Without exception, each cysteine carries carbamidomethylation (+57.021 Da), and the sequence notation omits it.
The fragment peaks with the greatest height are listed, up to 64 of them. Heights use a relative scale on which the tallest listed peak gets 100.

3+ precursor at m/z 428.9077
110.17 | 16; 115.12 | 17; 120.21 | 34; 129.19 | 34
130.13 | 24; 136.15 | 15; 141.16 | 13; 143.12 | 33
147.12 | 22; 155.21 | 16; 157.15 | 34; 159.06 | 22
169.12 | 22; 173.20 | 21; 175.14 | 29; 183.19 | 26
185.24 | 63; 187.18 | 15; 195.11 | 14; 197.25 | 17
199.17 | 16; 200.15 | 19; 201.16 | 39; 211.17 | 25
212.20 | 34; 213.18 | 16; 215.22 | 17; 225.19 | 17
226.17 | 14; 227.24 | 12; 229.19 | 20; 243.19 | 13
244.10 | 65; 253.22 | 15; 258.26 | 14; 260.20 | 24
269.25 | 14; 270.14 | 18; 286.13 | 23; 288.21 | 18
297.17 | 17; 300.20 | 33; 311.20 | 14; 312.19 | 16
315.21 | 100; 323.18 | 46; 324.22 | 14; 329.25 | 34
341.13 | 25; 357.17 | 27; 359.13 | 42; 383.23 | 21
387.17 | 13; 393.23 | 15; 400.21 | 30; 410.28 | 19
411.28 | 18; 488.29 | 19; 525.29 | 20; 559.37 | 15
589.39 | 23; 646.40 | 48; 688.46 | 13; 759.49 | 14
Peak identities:
147.12 → y1
260.20 → y2
359.13 → y3
488.29 → y4
559.37 → y5
646.40 → y6
759.49 → y7
300.20 → b3
525.29 → b5
129.19 → y1-H2O
243.19 → y2-NH3
175.14 → a2
Candidate sequences:
1. MAPPQISAEVLK as its M+1 isotope | 0.90
2. LDANRAWTPLK | 0.05
Another sequence also explains some of the peaks.
Modifications: none
Formula: C57H98N14O17S
Share of listed intensity explained: 20%
Backbone bonds with an ion: 8 of 11
Neutral mass: 1283.701 Da (M+1 peak)
Residues the ladder does not order: M1-P3, P4-Q5

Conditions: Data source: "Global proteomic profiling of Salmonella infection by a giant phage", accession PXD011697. The biological source of the sample is Salmonella phage SPN3US. The sample: material: cells; medium: M9CA medium with glucose. Enzyme used for proteolysis: trypsin. Instrument = Orbitrap Fusion Lumos. Low-resolution MS/MS; allow 0.5 m/z on fragment masses.